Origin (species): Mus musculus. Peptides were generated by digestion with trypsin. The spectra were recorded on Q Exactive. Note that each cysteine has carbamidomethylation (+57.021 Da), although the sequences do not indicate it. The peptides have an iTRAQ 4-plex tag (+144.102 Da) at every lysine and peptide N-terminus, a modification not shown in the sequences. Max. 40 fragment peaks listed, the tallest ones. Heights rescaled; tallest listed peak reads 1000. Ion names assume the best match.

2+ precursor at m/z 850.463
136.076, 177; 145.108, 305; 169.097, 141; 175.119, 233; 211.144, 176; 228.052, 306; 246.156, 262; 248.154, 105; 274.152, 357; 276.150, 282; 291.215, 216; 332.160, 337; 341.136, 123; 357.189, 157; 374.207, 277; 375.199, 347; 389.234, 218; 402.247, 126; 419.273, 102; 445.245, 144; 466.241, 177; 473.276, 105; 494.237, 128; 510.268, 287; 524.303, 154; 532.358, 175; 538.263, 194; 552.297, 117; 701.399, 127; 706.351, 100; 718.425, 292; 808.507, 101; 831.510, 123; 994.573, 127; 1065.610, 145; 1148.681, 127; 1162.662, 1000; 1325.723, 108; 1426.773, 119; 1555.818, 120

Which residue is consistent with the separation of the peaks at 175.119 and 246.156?
The gap is 71.037, which matches alanine (A), residue mass 71.037.

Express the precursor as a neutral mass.
Applying (m/z − 1.00728) × 2 yields 1698.911 Da.

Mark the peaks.
175.12: y1, 246.16: y2, 718.43: y6, 831.51: y7, 994.57: y8, 1065.61: y9, 1162.66: y10, 1325.72: y11, 1426.77: y12, 274.15: b1, 375.20: b2, 538.26: b3, 706.35: b5, 701.40: y6-NH3, 357.19: b2-H2O, 510.27: a3, 169.10: internal PA, 211.14: internal LP, 332.16: internal YPA, 374.21: internal YLP, 445.25: internal PAYL, 473.28: internal PLYV, 136.08: Y immonium, 145.11: cleaved tag

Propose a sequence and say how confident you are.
{"ETYPAYLPLYVAR": "high, 99%"}

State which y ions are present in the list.
y1, y2, y6, y7, y8, y9, y10, y11 and y12.

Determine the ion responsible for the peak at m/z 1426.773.
m/z 1426.773 = y12; the last 12 residues (TYPAYLPLYVAR), charge 1+.

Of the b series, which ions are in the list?
b1, b2, b3 and b5.

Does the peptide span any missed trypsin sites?
No, none.